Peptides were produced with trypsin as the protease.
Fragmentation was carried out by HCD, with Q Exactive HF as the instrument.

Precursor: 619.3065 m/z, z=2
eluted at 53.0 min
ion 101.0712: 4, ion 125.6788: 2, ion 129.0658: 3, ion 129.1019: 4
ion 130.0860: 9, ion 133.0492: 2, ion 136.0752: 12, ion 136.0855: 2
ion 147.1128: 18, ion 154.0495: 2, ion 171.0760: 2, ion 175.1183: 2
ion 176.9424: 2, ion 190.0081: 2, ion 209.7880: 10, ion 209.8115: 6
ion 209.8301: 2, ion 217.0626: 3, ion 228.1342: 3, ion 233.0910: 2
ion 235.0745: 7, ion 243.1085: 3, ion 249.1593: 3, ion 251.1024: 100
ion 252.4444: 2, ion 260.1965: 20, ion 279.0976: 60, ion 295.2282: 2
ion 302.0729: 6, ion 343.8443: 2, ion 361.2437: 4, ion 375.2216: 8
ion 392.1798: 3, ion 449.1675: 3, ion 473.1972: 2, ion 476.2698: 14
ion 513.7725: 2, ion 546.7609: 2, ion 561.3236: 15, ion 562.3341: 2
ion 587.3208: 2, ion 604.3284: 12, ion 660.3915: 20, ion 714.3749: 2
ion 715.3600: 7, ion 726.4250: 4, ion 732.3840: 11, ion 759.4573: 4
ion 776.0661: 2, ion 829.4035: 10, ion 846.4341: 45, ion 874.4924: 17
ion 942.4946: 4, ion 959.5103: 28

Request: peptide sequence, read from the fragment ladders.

Precursor (2+) at m/z 619.3065: neutral mass 1236.598 Da.

We read the y series from the C-terminus, starting from water plus a proton (19.018):
y1 147.1128: +128.0950 = K
y2 260.1965: +113.0837 = L/I
y3 375.2216: +115.0251 = D
y4 476.2698: +101.0482 = T
y5 604.3284: +128.0586 = Q
y6 732.3840: +128.0556 = Q
y7 846.4341: +114.0501 = N
y8 959.5103: +113.0762 = L/I
What remains between the final y ion and the whole peptide (MH+)? 278.10 = a gap that could be D + Y, or F + M, or M + M(+15.99)

Stepping through the b ions from the N-terminus, beginning from a proton (1.007):
b2 279.0976: +278.0903 = a gap that could be D + Y, or F + M, or M + M(+15.99)
b3 392.1798: +113.0822 = L/I

So far the sequence reads [278.0903]LNQQTDLK, with masses in place of the unread parts. Each L may be isoleucine.

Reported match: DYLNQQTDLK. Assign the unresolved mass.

278.0903 Da is DY, whose residues add up to 278.090.
Peptide mass: 1236.599 Da (calculated).

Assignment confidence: confident, 99%
Fragment ions: 147.11 is y1; 260.20 is y2; 375.22 is y3; 476.27 is y4; 604.33 is y5; 732.38 is y6; 846.43 is y7; 959.51 is y8; 279.10 is b2; 392.18 is b3; 129.10 is y1-H2O; 130.09 is y1-NH3; 714.37 is y6-H2O; 715.36 is y6-NH3; 829.40 is y7-NH3; 942.49 is y8-NH3; 251.10 is a2; 228.13 is internal LN; 243.11 is internal NQ; 473.20 is internal QQTD; 101.07 is immonium Q; 136.08 is immonium Y
Probably co-isolated: GASM(ox)DVVAETIK (2+, m/z 618.81): 129.07 is b2; 361.24 is y3; 561.32 is y5; 660.39 is y6; 759.46 is y7